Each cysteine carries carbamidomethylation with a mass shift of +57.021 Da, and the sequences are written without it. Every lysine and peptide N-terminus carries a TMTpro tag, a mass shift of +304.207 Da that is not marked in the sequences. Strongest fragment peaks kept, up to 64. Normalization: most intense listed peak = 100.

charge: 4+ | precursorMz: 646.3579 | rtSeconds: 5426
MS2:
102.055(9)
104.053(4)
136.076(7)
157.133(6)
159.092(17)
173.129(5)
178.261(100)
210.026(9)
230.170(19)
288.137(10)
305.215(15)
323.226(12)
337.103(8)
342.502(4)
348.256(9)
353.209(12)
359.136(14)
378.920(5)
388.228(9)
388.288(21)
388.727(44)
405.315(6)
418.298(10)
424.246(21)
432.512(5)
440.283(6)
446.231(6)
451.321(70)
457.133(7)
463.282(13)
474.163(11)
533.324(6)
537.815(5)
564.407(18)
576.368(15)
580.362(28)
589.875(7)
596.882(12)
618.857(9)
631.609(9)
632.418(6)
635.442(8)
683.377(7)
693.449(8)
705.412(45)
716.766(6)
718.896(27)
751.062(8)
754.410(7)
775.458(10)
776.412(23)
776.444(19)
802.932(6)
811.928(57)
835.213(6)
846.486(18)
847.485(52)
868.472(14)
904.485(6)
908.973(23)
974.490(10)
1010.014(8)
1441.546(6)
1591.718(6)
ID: ASLEAAIADAEQRGEMAIK
How sure: 0.99
Not ruled out: -
PTMs: only the fixed ones
Formula: C98[13C]14H190N26[15N]4O36S
Precursor error: -0.2 ppm
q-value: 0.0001
Source protein: Keratin, type II cytoskeletal 8 (Krt8, P11679)
Position in protein: 335-353
Protein's organism: Mus musculus
Annotated peaks: 451.321 y1, 811.928 y12++, 847.485 b6, 705.412 b4, 718.896 y10++, 908.973 b15++, 776.412 y11++, 776.444 b5, 564.407 y2, 305.215 cleaved tag, 576.368 b3, 868.472 y13++, 463.282 b2, 974.490 b16++, 102.055 immonium E, 618.857 y8++, 348.256 a1, 635.442 y3, 1010.014 b17++, 683.377 y9++, 104.053 immonium M

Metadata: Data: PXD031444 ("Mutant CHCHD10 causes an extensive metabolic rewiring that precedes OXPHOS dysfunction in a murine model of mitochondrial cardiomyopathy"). The sample under study is from Mus musculus. Conditions of this sample: material: heart. The peptides come from proteins digested with trypsin. Instrument: Orbitrap Fusion Lumos, HCD.